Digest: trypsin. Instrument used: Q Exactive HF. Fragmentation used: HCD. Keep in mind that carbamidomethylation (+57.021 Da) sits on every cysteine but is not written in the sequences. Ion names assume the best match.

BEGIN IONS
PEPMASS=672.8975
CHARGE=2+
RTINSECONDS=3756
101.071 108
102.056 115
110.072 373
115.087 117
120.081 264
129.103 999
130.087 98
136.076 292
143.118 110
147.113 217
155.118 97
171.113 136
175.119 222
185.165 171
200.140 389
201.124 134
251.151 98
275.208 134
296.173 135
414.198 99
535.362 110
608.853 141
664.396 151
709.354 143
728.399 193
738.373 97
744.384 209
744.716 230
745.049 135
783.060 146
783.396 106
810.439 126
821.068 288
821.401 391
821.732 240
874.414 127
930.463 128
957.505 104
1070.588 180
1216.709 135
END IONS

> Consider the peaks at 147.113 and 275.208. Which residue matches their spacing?
The separation is 128.095, consistent with lysine (K) at residue mass 128.095.

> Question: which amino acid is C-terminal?
Residue: lysine (K).

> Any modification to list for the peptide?
Nope.

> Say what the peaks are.
y(1) = 147.11; y(2) = 275.21; y(4) = 535.36; y(10)++ = 608.85; b(7) = 810.44; b(8) = 957.51; b(9) = 1070.59; y(1)-H2O = 129.10; y(1)-NH3 = 130.09; imm Q = 101.07; imm E = 102.06; imm F = 120.08

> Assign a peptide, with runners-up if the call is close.
KPEQIVDFLKK
Match confidence: 99%

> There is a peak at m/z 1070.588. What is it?
m/z 1070.588 represents b(9), namely the first 9 residues (KPEQIVDFL), charge 1+.